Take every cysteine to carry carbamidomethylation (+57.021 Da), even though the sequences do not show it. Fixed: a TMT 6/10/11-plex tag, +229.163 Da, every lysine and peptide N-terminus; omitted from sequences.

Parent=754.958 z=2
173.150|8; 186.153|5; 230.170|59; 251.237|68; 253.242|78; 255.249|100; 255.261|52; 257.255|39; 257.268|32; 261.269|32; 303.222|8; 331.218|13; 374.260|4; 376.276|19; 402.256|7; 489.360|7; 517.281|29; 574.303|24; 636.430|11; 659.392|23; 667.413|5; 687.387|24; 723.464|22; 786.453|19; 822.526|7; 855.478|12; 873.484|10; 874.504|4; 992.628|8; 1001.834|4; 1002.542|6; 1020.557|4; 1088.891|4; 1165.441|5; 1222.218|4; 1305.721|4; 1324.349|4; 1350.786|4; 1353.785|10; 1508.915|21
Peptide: TADGIVSFLK (very high)
Mods: only the fixed ones; Calculated mass: 1507.9016 Da; Bonds covered: 9 of 9; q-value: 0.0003; From protein: Protein disulfide-isomerase (A0A3Q2DYC6); Position in protein: 109-118; Neutral mass: 1507.901 Da
Annotated peaks: 230.170: tag ion, 303.222: a1, 331.218: b1, 374.260: a2, 376.276: y1, 402.256: b2, 489.360: y2, 517.281: b3, 574.303: b4, 636.430: y3, 659.392: a5, 687.387: b5, 723.464: y4, 786.453: b6, 822.526: y5, 855.478: b7-H2O, 873.484: b7, 992.628: y7, 1002.542: b8-H2O, 1020.557: b8, 1508.915: prec

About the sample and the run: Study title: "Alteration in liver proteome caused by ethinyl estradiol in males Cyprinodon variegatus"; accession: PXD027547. The sample under study is from Cyprinodon variegatus. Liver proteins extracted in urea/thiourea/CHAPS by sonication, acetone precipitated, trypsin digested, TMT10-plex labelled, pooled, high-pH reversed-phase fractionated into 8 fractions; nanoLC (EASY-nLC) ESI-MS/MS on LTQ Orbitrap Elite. The proteins were cleaved with trypsin. The measurements were made on LTQ Orbitrap Elite.